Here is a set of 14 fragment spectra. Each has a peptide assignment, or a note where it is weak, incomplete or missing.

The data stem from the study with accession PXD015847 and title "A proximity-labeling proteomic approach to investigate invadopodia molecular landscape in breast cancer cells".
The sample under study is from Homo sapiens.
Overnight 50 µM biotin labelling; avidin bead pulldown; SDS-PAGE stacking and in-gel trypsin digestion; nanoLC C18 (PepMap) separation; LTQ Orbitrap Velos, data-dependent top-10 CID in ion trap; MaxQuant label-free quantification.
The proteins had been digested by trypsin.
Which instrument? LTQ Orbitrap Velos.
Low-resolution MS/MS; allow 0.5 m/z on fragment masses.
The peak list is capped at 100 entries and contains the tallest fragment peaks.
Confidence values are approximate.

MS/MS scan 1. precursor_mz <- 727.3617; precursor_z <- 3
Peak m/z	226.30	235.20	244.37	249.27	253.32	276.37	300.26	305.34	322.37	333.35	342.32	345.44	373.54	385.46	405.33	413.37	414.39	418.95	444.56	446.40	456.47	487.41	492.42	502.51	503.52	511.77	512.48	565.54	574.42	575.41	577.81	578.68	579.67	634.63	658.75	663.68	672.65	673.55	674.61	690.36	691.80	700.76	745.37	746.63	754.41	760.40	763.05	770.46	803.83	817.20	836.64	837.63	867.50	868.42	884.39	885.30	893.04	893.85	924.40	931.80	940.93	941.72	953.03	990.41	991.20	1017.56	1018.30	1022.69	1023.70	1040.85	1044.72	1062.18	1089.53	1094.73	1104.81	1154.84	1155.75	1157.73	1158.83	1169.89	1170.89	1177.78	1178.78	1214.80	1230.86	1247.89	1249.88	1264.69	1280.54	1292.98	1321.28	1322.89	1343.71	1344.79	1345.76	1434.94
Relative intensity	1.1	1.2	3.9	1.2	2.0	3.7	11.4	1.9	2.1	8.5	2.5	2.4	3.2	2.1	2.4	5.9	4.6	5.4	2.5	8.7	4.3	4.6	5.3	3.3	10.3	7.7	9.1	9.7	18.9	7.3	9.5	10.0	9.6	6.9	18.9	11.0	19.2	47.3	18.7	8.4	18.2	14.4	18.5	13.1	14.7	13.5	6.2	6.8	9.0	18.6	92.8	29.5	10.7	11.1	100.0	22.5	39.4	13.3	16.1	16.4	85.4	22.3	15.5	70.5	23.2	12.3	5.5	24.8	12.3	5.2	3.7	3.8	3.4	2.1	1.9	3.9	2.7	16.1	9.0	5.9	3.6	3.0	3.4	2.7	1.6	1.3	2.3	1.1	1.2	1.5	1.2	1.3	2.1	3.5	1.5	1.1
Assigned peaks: y2 (276.37); y3 (333.35); y4 (446.40); y5 (574.42); y6 (673.55); y7 (836.64); y7²⁺ (418.95); y8 (1022.69); y13²⁺ (763.05); y15²⁺ (884.39); y16²⁺ (940.93); y17²⁺ (990.41); b3 (300.26); b4 (413.37); b12 (1344.79); b14²⁺ (803.83); b16²⁺ (924.40); b17²⁺ (953.03); b18²⁺ (1017.56); b13-H2O²⁺ (745.37); y5+i (575.41); y6+i (674.61); y7+i (837.63); y8+i (1023.70); b12+i (1345.76)
Peptide matches:
1. AEVIDKN[+0.9840]SGGWWYVQIGEK, probability 75%
2. other, probability 25%

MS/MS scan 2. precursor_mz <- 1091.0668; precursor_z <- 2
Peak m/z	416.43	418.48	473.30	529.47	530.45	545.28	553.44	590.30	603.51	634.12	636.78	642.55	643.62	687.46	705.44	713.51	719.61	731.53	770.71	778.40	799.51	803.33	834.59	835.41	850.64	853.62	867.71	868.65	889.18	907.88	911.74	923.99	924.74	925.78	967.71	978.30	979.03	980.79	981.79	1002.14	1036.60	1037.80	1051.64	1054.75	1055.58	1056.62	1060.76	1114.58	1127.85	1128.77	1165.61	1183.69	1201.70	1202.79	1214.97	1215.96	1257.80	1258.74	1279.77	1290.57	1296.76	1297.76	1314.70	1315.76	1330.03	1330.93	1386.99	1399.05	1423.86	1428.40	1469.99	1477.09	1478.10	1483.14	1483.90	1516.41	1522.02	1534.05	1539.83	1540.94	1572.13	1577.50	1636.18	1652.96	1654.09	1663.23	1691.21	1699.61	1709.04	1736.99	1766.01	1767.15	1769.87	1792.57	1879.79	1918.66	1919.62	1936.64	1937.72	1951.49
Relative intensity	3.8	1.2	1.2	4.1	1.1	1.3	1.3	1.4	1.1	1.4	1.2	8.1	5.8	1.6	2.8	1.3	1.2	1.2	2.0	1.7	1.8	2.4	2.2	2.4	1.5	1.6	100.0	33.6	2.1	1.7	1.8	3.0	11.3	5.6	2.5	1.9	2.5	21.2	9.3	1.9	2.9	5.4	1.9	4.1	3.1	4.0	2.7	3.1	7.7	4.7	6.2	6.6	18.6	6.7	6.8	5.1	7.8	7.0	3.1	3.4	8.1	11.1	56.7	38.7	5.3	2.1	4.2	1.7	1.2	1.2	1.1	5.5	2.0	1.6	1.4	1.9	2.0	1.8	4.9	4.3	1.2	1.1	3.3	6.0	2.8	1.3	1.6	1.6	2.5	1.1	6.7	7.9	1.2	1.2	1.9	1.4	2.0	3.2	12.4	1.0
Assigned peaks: y4 (416.43); y5 (529.47); y6 (642.55); y8 (770.71); y9 (867.71); y10 (980.79); y11 (1127.85); y12 (1214.97); y13 (1330.03); y14 (1477.09); b5 (705.44); b9 (1201.70); b10 (1314.70); b13 (1539.83); b14 (1652.96); b15 (1766.01); b6-H2O (834.59); b8-H2O (1036.60); b9-H2O (1183.69); b10-H2O (1296.76); b10-NH3 (1297.76); y5+i (530.45); y9+i (868.65); y10+i (981.79); y11+i (1128.77); b9+i (1202.79); y12+i (1215.96); b10+i (1315.76); y13+i (1330.93); y14+i (1478.10); b13+i (1540.94); b14+i (1654.09); b15+i (1767.15)
Peptide matches:
1. [+57.0215]-ELFEEFDSFLPGAIIGIAR, probability 40%
2. ELFE[+57.0215]EFDSFLPGAIIGIAR, probability 15%
3. E[+57.0215]LFEEFDSFLPGAIIGIAR, probability 10%
4. ELFEE[+57.0215]FDSFLPGAIIGIAR, probability 10%
5. other, probability 25%
Localization is not certain.

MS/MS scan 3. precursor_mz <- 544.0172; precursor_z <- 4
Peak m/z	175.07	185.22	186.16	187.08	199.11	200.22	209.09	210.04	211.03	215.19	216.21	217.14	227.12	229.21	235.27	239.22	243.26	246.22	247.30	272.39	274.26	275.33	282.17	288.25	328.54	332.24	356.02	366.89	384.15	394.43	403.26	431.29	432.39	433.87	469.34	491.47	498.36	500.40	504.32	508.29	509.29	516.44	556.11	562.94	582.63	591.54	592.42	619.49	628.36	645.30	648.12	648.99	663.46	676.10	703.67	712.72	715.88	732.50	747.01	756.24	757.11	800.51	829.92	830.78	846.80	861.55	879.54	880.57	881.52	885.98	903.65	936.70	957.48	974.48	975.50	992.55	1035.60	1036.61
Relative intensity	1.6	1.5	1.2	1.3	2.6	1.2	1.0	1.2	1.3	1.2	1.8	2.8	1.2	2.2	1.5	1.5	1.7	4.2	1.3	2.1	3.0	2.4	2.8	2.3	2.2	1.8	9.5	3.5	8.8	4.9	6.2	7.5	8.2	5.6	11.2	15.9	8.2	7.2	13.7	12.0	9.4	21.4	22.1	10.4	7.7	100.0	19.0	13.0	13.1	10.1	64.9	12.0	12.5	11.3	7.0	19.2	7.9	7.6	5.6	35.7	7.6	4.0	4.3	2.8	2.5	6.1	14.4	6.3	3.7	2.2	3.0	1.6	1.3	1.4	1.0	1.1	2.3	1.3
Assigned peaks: y6²⁺ (433.87); y7²⁺ (491.47); y8²⁺ (556.11); y9²⁺ (591.54); y10²⁺ (648.12); y10³⁺ (432.39); y11²⁺ (712.72); y12²⁺ (756.24); y14²⁺ (885.98); b2 (274.26); b3 (403.26); b4 (516.44); b5 (663.46); b7 (879.54); b4-H2O (498.36); b6-H2O (732.50); b7-H2O (861.55); a2 (246.22); b5-H2O or b11-H2O²⁺ (645.30); b7+i (880.57)
Peptide matches:
1. C[+57.0215]LELFSELAEDKE[+57.0215]NYKK, probability 25%
2. C[+57.0215]LELFSELAEDK[+57.0215]ENYKK, probability 20%
3. C[+57.0215]LELFSELAED[+57.0215]KENYKK, probability 10%
4. C[+57.0215]LELFSELAEDKENYK[+57.0215]K, probability 10%
5. other, probability 35%
Localization is not certain.

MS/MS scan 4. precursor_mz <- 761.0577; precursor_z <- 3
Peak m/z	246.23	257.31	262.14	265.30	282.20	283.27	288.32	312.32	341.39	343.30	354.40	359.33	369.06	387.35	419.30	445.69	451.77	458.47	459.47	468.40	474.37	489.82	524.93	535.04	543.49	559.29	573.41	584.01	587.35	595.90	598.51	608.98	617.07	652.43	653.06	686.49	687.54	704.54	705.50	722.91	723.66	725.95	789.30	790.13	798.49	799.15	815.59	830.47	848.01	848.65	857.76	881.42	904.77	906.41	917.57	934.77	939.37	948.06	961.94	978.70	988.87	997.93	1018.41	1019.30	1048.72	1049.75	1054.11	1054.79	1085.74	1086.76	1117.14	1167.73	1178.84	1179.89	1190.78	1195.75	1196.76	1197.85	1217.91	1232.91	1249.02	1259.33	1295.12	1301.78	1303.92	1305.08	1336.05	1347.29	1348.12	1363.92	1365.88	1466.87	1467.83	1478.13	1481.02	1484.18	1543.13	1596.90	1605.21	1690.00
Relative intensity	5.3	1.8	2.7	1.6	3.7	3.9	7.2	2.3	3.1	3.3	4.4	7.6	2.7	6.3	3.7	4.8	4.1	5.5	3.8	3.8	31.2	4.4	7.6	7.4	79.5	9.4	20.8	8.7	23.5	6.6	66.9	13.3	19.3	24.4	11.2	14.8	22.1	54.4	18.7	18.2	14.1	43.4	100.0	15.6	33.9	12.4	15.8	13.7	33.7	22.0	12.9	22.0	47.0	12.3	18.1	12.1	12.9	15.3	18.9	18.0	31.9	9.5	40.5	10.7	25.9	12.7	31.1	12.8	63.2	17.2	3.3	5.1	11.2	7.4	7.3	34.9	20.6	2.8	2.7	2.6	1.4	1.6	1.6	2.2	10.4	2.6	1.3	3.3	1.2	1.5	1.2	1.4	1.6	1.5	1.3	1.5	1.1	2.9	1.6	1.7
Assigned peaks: y2 (288.32); y3 (387.35); y4 (474.37); y5 (587.35); y7 (815.59); y8 (978.70); y8²⁺ (489.82); b4 (573.41); b7²⁺ (451.77); b9 (1190.78); b9²⁺ (595.90); b10²⁺ (652.43); b11 (1466.87); b13²⁺ (848.01); b14²⁺ (904.77); b15²⁺ (948.06); b16²⁺ (997.93); b17²⁺ (1054.11); y6 or b5 (686.49); y13²⁺ or b12²⁺ (798.49)
Peptide matches:
1. [+26.0157]-DRFQLTDC[+57.0215]QIYEVLSVIR, probability 80%
2. other, probability 20%

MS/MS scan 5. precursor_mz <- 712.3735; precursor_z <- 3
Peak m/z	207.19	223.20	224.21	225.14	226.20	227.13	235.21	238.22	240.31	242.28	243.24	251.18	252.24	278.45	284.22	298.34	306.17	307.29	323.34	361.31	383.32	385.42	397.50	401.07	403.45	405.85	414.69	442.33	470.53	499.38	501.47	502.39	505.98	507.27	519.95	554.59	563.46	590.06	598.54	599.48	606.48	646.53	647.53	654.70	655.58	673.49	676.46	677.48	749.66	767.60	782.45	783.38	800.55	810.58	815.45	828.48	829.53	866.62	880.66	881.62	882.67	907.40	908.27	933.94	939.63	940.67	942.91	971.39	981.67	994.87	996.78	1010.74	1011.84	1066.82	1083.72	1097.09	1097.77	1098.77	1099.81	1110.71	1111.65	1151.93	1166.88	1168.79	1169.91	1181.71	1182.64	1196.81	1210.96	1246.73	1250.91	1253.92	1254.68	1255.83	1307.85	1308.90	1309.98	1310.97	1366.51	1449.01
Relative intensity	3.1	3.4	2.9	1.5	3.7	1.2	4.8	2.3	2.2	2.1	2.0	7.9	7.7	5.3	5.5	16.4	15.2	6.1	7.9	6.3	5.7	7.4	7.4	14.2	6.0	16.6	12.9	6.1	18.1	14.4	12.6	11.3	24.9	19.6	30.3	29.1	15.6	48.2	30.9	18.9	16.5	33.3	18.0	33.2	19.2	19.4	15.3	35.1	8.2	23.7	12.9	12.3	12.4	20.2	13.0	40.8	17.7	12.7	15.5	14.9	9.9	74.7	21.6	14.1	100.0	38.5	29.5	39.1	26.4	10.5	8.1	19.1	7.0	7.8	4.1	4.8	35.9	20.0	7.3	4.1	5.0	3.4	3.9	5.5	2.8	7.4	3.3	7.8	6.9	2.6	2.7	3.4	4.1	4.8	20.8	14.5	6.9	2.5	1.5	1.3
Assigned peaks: y5 (501.47); y10 (939.63); y10²⁺ (470.53); y11 (1010.74); y11²⁺ (505.98); y12 (1097.77); y14 (1307.85); y14²⁺ (654.70); y17²⁺ (815.45); y19²⁺ (907.40); y20²⁺ (942.91); y21²⁺ (971.39); b2 (252.24); b3 (323.34); b5 (507.27); b8 (828.48); b8²⁺ (414.69); b10²⁺ (519.95); b11²⁺ (563.46); b12 (1196.81); b16²⁺ (782.45); b7-H2O (673.49); b11-H2O²⁺ (554.59); b12-H2O²⁺ (590.06); b8+i (829.53); y10+i (940.67); y11+i (1011.84); y12+i (1098.77); y14+i (1308.90)
Peptide matches:
1. [+57.0215]-HGAPSPSHPISAPQAAAAAALR, probability 55%
2. H[+57.0215]GAPSPSHPISAPQAAAAAALR, probability 35%
Localization is not certain.

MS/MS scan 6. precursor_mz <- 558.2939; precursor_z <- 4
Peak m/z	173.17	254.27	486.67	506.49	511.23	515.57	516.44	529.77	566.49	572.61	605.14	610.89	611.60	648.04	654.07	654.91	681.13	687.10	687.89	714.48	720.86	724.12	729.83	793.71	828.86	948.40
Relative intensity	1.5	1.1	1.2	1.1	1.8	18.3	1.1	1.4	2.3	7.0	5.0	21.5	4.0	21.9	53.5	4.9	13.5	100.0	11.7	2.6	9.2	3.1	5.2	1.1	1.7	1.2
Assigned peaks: no assignments
Peptide matches: not identified

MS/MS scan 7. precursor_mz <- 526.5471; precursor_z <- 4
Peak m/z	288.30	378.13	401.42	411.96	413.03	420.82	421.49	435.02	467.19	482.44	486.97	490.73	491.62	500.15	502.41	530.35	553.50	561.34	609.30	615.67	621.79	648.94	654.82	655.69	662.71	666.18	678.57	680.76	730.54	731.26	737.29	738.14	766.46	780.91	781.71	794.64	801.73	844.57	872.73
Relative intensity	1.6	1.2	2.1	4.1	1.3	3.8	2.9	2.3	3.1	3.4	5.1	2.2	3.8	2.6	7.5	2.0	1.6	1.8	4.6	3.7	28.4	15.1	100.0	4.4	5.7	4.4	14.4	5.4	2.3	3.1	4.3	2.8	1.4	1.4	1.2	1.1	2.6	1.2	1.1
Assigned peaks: y3 (401.42); y4 (502.41); y16³⁺ (621.79); y17³⁺ (654.82)
Peptide matches:
1. AAVGRPLDKH[+57.0215]EGALETLLR, probability 20%
2. AAVGRPLDKHE[+57.0215]GALETLLR, probability 15%
3. [+57.0215]-AAVGRPLDKHEGALETLLR, probability 15%
4. AAVGRPLDK[+57.0215]HEGALETLLR, probability 10%
5. other, probability 40%
Localization is not certain.

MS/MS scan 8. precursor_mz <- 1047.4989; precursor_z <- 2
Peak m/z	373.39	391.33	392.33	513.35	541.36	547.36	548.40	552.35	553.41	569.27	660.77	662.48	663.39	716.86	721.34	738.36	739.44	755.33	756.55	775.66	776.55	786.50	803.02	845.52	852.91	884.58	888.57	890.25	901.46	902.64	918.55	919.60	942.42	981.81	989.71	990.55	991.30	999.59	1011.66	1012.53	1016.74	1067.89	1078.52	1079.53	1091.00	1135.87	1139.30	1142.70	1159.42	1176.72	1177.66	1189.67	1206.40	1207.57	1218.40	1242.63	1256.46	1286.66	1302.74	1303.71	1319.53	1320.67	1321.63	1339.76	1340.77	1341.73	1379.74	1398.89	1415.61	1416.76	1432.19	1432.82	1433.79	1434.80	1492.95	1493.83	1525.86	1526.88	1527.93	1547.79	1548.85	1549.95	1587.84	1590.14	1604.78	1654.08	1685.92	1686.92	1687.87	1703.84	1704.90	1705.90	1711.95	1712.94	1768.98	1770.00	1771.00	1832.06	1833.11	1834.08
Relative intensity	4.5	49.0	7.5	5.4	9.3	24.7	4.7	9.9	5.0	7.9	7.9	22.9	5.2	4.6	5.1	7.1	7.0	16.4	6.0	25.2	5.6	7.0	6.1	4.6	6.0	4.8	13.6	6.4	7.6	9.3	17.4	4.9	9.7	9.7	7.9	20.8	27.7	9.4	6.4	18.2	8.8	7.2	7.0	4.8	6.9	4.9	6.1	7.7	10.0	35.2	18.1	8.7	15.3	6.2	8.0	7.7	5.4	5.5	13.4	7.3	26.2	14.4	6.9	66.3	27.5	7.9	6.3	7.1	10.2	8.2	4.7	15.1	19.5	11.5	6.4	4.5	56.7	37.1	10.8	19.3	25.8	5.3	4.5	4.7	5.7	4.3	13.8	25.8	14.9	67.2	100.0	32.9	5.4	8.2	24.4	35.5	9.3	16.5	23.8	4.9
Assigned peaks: y3 (391.33); y5 (547.36); y6 (662.48); y7 (775.66); y8 (888.57); y9 (1016.74); y10 (1176.72); y11 (1339.76); y12 (1525.86); y13 (1711.95); y14 (1768.98); y16²⁺ (990.55); b5 (569.27); b6 (755.33); b7 (918.55); b8 (1078.52); b10 (1319.53); b11 (1432.82); b12 (1547.79); b13 (1604.78); b14 (1703.84); b15 (1832.06); y3-H2O (373.39); y9-NH3 (999.59); y16-H2O²⁺ (981.81); b5-NH3 (552.35); b6-NH3 (738.36); b7-NH3 (901.46); b13-NH3 (1587.84); b14-H2O (1685.92); b14-NH3 (1686.92); a5 (541.36); y3+i (392.33); y5+i (548.40); y6+i (663.39); y7+i (776.55); b7+i (919.60); b8+i (1079.53); y10+i (1177.66); b10+i (1320.67); y11+i (1340.77); y12+i (1526.88); b14-NH3+i (1687.87)
Peptide matches:
1. NPNGWWYC[+57.0215]QILDGVKPF, probability 99%

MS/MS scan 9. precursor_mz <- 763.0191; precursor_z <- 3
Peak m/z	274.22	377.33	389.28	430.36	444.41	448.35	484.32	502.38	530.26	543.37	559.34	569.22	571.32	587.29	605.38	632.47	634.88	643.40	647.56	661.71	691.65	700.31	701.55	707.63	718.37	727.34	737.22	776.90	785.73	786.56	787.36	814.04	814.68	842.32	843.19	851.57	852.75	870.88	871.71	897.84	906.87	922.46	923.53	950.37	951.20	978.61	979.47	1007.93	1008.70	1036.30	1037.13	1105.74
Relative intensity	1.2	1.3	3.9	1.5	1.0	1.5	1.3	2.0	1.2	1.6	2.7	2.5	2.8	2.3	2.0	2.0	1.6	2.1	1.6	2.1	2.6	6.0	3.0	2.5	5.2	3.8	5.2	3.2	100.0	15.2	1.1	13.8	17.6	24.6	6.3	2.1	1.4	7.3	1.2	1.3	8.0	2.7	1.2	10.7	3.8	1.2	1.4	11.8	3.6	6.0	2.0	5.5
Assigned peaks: y6 (691.65); y14²⁺ (737.22); y15²⁺ (785.73); y18²⁺ (950.37); y19²⁺ (1007.93); b3 (389.28); b5 (605.38); b6 (718.37); b10²⁺ (571.32); b6-H2O (700.31); y16²⁺ or b16²⁺ (842.32)
Peptide matches:
1. SE[+57.0215]DSELPPQTASEAPSEGSRR, probability 15%
2. [+57.0215]-SEDSELPPQTASEAPSEGSRR, probability 15%
3. SED[+57.0215]SELPPQTASEAPSEGSRR, probability 5%
4. other, probability 65%
Localization is not certain.

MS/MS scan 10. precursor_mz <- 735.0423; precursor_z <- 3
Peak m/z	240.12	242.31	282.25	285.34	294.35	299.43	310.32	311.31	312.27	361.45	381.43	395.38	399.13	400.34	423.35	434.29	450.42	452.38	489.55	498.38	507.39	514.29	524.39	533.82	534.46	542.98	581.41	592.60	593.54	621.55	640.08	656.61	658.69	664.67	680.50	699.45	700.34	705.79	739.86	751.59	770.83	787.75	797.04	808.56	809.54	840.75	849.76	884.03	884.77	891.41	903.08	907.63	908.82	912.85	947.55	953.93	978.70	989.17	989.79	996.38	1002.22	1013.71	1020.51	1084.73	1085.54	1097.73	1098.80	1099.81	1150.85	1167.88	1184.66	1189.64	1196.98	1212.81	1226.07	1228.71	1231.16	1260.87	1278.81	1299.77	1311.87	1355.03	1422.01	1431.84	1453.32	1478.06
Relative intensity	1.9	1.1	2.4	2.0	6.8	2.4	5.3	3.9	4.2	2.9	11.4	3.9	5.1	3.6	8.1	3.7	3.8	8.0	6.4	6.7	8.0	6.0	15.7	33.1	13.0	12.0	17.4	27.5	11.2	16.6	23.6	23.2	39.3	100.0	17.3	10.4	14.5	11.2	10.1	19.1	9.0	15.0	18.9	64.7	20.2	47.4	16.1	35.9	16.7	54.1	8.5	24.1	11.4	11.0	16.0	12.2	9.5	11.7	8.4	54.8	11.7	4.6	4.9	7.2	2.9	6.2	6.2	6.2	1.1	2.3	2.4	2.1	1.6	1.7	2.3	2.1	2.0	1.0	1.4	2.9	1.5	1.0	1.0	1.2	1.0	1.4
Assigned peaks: y2 (294.35); y3 (381.43); y4 (452.38); y5 (581.41); y6 (680.50); y7 (751.59); y8 (808.56); y9 (907.63); y10 (978.70); y15²⁺ (739.86); y16²⁺ (797.04); y17²⁺ (840.75); y18²⁺ (891.41); y19²⁺ (947.55); y20²⁺ (996.38); b3 (310.32); b4 (423.35); b5 (524.39); y4-H2O (434.29); b13-H2O²⁺ (640.08); b19-H2O²⁺ (903.08); a4 (395.38); y8+i (809.54); y9+i (908.82)
Peptide matches:
1. [+27.9949]-LAPITSDPTEATAVGAVEASFK, probability 85%
2. other, probability 15%

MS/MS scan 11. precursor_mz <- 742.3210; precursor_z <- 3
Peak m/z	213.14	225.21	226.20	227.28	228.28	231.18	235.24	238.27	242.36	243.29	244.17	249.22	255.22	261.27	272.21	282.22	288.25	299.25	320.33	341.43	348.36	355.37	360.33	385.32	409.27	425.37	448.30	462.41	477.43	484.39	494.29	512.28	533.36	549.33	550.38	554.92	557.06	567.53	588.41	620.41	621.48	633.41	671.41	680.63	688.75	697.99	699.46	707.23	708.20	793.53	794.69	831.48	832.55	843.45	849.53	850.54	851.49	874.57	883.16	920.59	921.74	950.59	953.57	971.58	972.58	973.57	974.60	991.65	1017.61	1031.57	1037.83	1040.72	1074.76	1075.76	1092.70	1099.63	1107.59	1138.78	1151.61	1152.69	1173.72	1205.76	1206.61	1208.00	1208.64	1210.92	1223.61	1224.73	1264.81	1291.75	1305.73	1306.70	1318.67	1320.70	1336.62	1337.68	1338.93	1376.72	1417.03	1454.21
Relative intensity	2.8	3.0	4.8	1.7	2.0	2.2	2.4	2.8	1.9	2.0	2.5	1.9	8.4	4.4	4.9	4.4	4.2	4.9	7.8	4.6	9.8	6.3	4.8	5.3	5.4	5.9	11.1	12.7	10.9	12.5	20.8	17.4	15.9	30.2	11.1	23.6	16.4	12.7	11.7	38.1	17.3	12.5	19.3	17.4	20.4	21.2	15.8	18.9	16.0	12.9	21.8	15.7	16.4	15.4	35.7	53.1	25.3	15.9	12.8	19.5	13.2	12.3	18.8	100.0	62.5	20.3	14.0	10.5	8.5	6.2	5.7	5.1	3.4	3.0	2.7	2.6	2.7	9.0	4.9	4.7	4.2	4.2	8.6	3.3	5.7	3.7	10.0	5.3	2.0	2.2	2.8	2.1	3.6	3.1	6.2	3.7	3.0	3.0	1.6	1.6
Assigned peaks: y3 (261.27); y4 (348.36); y5 (462.41); y6 (549.33); y7 (620.41); y9 (849.53); y9²⁺ (425.37); y10 (920.59); y11 (991.65); y12 (1151.61); y13 (1208.64); y14²⁺ (697.99); b8 (831.48); b9 (1017.61); b12 (1305.73); y9-NH3 (832.55); y12-H2O²⁺ (567.53); b2-H2O (225.21); b2-NH3 (226.20); b5-H2O (512.28); b15-H2O²⁺ (794.69); y6+i (550.38); y7+i (621.48); y10+i (921.74); b12+i (1306.70)
Peptide matches:
1. KNDN[+0.9840]GTEAWGC[+57.0215]AATQASNSGGK, probability 85%
2. KN[+0.9840]DNGTEAWGC[+57.0215]AATQASNSGGK, probability 10%
Localization is not certain.

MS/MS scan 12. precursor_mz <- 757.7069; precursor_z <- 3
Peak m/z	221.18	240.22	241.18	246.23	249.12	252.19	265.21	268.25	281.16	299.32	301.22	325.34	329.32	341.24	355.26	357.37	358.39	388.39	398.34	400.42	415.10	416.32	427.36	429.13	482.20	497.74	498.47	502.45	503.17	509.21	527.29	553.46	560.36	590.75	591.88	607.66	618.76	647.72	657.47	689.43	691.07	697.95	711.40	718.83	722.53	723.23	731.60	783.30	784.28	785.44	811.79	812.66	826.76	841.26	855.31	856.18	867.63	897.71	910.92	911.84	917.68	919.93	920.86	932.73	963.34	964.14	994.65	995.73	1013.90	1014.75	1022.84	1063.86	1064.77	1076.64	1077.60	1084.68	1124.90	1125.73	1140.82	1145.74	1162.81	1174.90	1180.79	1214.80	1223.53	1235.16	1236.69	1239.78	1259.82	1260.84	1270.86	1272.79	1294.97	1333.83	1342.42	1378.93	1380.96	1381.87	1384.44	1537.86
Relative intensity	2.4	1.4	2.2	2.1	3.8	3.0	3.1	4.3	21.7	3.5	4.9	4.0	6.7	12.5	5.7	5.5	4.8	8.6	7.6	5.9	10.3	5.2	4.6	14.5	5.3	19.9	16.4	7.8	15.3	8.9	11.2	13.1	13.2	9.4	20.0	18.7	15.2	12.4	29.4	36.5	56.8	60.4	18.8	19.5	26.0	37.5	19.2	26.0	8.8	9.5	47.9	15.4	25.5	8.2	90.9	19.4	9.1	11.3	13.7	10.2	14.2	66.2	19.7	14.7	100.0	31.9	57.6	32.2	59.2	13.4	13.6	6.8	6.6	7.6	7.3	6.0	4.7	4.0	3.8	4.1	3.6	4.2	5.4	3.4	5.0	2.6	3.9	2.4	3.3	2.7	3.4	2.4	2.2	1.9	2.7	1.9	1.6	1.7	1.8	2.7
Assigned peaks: y3 (388.39); y4 (503.17); y4²⁺ (252.19); y5 (560.36); y8 (897.71); y9 (994.65); y9²⁺ (497.74); y10 (1180.79); y10²⁺ (590.75); y11²⁺ (647.72); y12²⁺ (691.07); y14²⁺ (783.30); y15²⁺ (811.79); y16²⁺ (855.31); y17²⁺ (919.93); y18²⁺ (963.34); y19²⁺ (1013.90); b3 (246.23); b15²⁺ (731.60); b15-H2O²⁺ (722.53); y9+i (995.73)
Peptide matches:
1. SGTTSESGALSLE[+57.0215]PSHIGDLQK, probability 90%

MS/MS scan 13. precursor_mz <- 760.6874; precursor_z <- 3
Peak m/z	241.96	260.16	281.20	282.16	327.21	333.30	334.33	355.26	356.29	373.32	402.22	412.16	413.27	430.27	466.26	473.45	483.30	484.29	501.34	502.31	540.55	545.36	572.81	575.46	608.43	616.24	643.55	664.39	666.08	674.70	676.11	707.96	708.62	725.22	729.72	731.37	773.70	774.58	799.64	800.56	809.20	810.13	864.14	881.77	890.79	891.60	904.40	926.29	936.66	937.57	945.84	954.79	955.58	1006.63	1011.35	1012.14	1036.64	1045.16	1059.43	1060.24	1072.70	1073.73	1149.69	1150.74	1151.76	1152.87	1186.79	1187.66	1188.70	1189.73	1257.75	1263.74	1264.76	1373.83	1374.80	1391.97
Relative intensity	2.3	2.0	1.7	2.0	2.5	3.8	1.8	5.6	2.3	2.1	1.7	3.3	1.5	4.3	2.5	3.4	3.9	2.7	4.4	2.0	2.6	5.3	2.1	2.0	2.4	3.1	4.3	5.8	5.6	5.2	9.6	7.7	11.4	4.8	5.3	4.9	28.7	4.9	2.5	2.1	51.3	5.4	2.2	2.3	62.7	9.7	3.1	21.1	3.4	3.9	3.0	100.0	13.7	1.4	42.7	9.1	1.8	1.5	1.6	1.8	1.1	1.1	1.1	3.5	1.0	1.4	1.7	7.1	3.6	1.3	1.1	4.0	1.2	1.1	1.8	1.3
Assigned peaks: y4 (473.45); y10²⁺ (572.81); y11²⁺ (608.43); y12²⁺ (666.08); y15²⁺ (809.20); y16²⁺ (890.79); y17²⁺ (926.29); y18²⁺ (954.79); y19²⁺ (1011.35); b2 (260.16); b3 (373.32); b4 (430.27); b5 (501.34); b6 (664.39); b3-H2O (355.26); b5-H2O (483.30); y14²⁺ or y7 (773.70)
Peptide matches:
1. D[+57.0215]SLGAYASQDANEQGQDLGKR, probability 45%
2. [+57.0215]-DSLGAYASQDANEQGQDLGKR, probability 25%
3. other, probability 30%
Localization is not certain.

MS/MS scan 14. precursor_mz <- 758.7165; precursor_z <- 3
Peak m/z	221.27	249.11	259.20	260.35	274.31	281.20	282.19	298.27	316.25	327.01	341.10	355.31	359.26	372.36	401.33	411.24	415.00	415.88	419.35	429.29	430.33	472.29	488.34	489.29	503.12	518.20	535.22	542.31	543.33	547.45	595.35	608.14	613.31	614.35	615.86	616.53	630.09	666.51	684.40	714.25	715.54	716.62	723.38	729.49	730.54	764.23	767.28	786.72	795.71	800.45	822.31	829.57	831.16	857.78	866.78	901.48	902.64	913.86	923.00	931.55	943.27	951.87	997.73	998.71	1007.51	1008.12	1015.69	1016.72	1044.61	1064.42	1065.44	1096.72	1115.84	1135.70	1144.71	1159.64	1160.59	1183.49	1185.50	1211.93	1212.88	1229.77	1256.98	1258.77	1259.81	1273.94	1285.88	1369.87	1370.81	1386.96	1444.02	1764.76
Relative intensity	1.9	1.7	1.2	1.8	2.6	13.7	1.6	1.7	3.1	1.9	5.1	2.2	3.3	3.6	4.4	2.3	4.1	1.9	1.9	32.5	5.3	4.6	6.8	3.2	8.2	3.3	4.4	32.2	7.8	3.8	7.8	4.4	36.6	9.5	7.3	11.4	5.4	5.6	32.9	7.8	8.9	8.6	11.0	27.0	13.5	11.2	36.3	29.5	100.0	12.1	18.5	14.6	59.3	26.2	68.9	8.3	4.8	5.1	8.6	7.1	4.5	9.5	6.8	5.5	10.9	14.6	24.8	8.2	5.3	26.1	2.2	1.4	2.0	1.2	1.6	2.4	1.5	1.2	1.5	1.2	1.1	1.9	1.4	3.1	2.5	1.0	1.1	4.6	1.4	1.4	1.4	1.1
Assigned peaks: y3 (359.26); y4 (488.34); y5 (616.53); y6 (729.49); y7 (800.45); y8 (901.48); y9 (1015.69); y11 (1229.77); y14²⁺ (767.28); y15²⁺ (795.71); y16²⁺ (831.16); y17²⁺ (866.78); y18²⁺ (923.00); y19²⁺ (951.87); b20²⁺ (1008.12); b21²⁺ (1064.42); y9-H2O (997.73); y15-H2O²⁺ (786.72); y17-H2O²⁺ (857.78); b3-H2O (355.31); y16-H2O²⁺ or y16-NH3²⁺ (822.31); y6+i (730.54); y8+i (902.64); y9+i (1016.72)
Peptide matches:
1. [+43.0058]-AEEGIAAGGVM[+15.9949]DVNTALQEVLK, probability 55%
2. other, probability 45%